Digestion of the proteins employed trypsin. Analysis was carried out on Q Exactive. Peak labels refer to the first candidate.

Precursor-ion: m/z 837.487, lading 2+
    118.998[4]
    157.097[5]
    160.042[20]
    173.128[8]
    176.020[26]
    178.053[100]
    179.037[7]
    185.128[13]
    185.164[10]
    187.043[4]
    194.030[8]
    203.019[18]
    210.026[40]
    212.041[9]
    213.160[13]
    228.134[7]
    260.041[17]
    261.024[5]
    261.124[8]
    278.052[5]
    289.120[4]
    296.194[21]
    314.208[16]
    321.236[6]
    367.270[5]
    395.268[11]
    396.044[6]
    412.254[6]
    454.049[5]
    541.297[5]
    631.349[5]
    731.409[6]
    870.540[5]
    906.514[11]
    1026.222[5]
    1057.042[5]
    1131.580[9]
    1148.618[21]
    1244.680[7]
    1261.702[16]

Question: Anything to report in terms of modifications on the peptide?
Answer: Yes (a heavy SILAC label on K10 and a heavy SILAC label on R14).

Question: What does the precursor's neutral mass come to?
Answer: Applying (m/z − 1.00728) × 2 yields 1672.959 Da.

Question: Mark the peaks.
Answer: 185.128 = y1, 412.254 = y3, 541.297 = y4, 906.514 = y7, 1148.618 = y9, 1261.702 = y10, 631.349 = y10^2, 731.409 = y12^2, 213.160 = b2, 314.208 = b3, 1131.580 = y9-NH3, 1244.680 = y10-NH3, 296.194 = b3-H2O, 395.268 = b4-H2O, 185.164 = a2

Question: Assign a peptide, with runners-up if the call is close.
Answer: VLTVINQTQK[Label:13C(6)15N(2)]ENLR[Label:13C(6)15N(4)]
Confidence: 99%

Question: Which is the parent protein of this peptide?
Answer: Large ribosomal subunit protein uL29 (RPL35, P42766), residues 57 to 70.

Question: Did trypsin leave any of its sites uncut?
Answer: No.

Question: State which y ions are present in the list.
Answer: y1, y3, y4, y7, y9, y10 and y12.

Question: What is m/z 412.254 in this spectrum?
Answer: That peak, m/z 412.254, is y3: the last 3 residues (NLR), charge 1+.